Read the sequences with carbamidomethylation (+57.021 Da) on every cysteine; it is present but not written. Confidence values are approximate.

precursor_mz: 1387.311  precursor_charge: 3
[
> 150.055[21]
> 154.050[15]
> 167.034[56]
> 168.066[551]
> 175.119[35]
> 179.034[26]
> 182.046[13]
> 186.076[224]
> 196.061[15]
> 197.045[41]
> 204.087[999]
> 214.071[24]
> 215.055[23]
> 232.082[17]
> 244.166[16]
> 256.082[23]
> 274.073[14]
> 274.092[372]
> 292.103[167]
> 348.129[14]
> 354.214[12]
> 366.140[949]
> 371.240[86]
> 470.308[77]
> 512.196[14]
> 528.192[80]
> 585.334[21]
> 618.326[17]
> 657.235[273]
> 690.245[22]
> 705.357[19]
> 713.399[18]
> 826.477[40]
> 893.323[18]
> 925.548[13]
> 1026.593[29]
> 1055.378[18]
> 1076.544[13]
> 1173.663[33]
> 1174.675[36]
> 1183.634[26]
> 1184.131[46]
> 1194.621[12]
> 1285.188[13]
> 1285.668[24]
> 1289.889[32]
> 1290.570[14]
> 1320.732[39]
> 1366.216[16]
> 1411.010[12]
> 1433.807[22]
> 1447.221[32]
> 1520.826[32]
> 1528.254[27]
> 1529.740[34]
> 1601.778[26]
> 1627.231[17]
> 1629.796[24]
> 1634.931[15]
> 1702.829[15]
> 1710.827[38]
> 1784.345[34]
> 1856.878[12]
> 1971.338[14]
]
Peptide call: VSNQTLSLFFTVLQDVPVR with an N-glycan of about 1997 Da, composition not settled
Assignment confidence: 90%
Also possible: none
Measured neutral mass: 4158.911 Da
Assignments: y1+ at 175.119 | y3+ at 371.240 | y4+ at 470.308 | y5+ at 585.334 | y6+ at 713.399 | y7+ at 826.477 | y8+ at 925.548 | y9+ at 1026.593 | y10+ at 1173.663 | y11+ at 1320.732 | y12+ at 1433.807 | y3-NH3+ at 354.214 | HexNAc-2H2O oxonium at 168.066 | HexNAc-H2O oxonium at 186.076 | HexNAc oxonium at 204.087 | HexHexNAc oxonium at 366.140 | HexHexNAcFuc oxonium at 512.196 | Hex2HexNAc oxonium at 528.192 | Y1++ at 1183.634 | Y4++ at 1447.221 | Y5++ at 1528.254 | y10+ isotope at 1174.675 | Y1++ isotope at 1184.131

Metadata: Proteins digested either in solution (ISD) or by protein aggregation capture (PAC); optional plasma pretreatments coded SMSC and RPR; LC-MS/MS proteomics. The sample: material: plasma. The enzyme used for digestion was trypsin. Peptides were fragmented with HCD.